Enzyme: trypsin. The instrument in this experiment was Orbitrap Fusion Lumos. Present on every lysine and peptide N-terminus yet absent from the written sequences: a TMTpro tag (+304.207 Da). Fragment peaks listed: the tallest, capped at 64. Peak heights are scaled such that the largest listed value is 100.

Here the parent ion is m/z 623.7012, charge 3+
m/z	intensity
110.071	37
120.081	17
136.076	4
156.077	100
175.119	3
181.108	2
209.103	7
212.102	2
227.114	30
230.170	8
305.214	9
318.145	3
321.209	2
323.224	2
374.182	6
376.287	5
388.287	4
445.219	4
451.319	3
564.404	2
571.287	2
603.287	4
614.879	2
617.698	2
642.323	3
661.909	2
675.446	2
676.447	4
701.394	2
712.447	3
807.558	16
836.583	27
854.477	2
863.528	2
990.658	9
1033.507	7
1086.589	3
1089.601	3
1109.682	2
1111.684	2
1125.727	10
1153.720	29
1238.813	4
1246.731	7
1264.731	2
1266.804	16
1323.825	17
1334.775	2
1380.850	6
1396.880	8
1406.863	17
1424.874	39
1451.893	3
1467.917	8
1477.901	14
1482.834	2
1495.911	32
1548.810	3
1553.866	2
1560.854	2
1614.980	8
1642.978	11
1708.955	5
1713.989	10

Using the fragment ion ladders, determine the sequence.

Precursor m/z 623.7012, charge 3+, neutral mass 1868.082 Da.

The y-ion series, read from the C-terminus, with a start of 19.018 (water plus a proton):
y1 156.077: +137.059 = H
y2 227.114: +71.037 = A
y3 374.182: +147.068 = F
y4 445.219: +71.037 = A
y6 603.287: +158.068 = a gap (could be A + S, or G + T, in either order)
y(n) 1033.507: +430.220 = a gap (residues unknown)
Taking the last y ion from MH+ leaves 835.58 = a gap (could be K(+304.21) + V, after taking off the terminal +304.21, in either order)

b ions in order from the N-terminus, measured from a proton (1.007):
b2 836.583: +835.576 = a gap (could be K(+304.21) + V, after taking off the terminal +304.21, in either order)
b4 990.658: +154.075 = a gap (could be G + P, in either order)
b5 1153.720: +163.062 = Y
b6 1266.804: +113.084 = L/I
b7 1323.825: +57.021 = G
b8 1424.874: +101.049 = T
b9 1495.911: +71.037 = A
b10 1642.978: +147.067 = F
From the final b ion to the whole peptide (MH+ minus water): 208.10 = a gap (could be A + H, in either order)

These steps get as far as [gap 835.576][gap 154.075]YLGTAFAH, leaving the gaps open. Leu and Ile weigh the same, so both are written L.

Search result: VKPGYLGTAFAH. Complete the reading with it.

The gap of 835.576 is [TMTpro]-VK[TMTpro], calculated 835.578.
The gap of 154.075 is PG, calculated 154.074.
Whole peptide: calculated 1868.081 Da, measured 1868.082.

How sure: confident, 99%
What each peak is: {"y1": 156.077, "y2": 227.114, "y3": 374.182, "y4": 445.219, "y6": 603.287, "y10": 1033.507, "b2": 836.583, "b4": 990.658, "b5": 1153.720, "b6": 1266.804, "b7": 1323.825, "b8": 1424.874, "b9": 1495.911, "b10": 1642.978, "y2-18": 209.103, "b8-18": 1406.863, "b9-18": 1477.901, "a1": 376.287, "a5": 1125.727, "a6": 1238.813, "a8": 1396.880, "a9": 1467.917, "a10": 1614.980, "prec-18^3": 617.698, "int PGY": 318.145, "imm. H": 110.071, "imm. F": 120.081, "imm. Y": 136.076, "tag ion": 305.214}